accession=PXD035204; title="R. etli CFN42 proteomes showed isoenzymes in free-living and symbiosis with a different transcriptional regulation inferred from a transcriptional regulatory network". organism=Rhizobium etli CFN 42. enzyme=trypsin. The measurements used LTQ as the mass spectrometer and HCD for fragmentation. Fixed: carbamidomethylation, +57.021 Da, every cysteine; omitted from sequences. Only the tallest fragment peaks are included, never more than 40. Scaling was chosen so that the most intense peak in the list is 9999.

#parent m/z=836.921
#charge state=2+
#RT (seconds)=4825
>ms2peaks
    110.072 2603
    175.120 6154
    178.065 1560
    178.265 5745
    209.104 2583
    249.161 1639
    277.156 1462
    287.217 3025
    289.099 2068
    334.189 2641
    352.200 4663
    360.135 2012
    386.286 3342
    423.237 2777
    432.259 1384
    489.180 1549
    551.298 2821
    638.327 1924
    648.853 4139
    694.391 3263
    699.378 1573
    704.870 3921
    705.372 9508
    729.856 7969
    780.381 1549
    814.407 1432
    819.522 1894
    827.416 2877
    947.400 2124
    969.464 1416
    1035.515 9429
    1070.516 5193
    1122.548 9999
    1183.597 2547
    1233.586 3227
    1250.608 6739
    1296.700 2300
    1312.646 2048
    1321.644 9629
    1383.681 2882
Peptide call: ITHAQSPEDYVSIGR (0.99)
Modified residues: none | Formula: C72H113N21O25 | Monoisotopic mass: 1671.8216 Da | Share of listed intensity explained: 54% | Cleavages seen: 9 of 14 | Stretches of unproven order: P7-D9, Y10-V11, S12-G14
Peaks accounted for:
110.072 → immonium H
175.120 → y1
209.104 → int. HA
334.189 → b3-H2O
352.200 → b3
423.237 → b4
432.259 → y4
551.298 → b5
638.327 → b6
694.391 → y6
729.856 → y13^2
780.381 → y14^2
1035.515 → y9
1122.548 → y10
1233.586 → y11-NH3
1250.608 → y11
1321.644 → y12